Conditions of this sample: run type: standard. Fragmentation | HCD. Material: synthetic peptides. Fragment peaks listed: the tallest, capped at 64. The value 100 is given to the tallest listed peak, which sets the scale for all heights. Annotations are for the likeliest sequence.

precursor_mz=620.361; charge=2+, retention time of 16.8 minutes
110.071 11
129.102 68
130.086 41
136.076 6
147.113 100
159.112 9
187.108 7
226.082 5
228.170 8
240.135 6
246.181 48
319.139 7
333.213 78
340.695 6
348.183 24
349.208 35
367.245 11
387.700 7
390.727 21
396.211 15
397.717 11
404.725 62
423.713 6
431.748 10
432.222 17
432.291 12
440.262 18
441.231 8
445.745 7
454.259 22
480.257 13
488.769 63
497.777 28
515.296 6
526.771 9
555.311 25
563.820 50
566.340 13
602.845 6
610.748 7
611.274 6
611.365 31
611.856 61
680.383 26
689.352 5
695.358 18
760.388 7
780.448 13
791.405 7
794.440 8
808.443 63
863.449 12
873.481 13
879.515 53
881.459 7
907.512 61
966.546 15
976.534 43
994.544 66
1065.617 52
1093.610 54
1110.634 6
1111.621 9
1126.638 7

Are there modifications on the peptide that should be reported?
Negative.

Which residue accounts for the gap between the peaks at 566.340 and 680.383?
The residue mass of asparagine (N) is 114.043, which matches the gap of 114.043.

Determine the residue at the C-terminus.
That is lysine (K).

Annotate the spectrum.
* 147.113 = y1 +K
* 246.181 = y2 +V
* 333.213 = y3 +S
* 873.481 = y8
* 515.296 = y9++ +R
* 1126.638 = y10 +P
* 563.820 = y10++
* 367.245 = b3 +IPR
* 566.340 = b5 +AQ
* 680.383 = b6 +N
* 340.695 = b6++
* 808.443 = b7 +Q
* 404.725 = b7++
* 907.512 = b8 +V
* 454.259 = b8++
* 994.544 = b9 +S
* 497.777 = b9++
* 1093.610 = b10 +V
* 129.102 = y1-H2O
* 130.086 = y1-NH3
* 228.170 = y2-H2O
* 555.311 = y10-NH3++
* 396.211 = b7-NH3++
* 445.745 = b8-NH3++
* 976.534 = b9-H2O
* 488.769 = b9-H2O++
* 780.448 = a7
* 879.515 = a8
* 966.546 = a9
* 1065.617 = a10
* 159.112 = int(VS-CO)
* 187.108 = int(VS)
* 695.358 = int(PRAQNQ)

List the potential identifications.
IPRAQNQVSVK
Confidence: very high, 99%

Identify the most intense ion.
mz=147.113; ion=y1; description=the last residue (K), charge 1+

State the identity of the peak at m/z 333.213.
m/z 333.213 is identified as y3, representing the last 3 residues (SVK), charge 1+.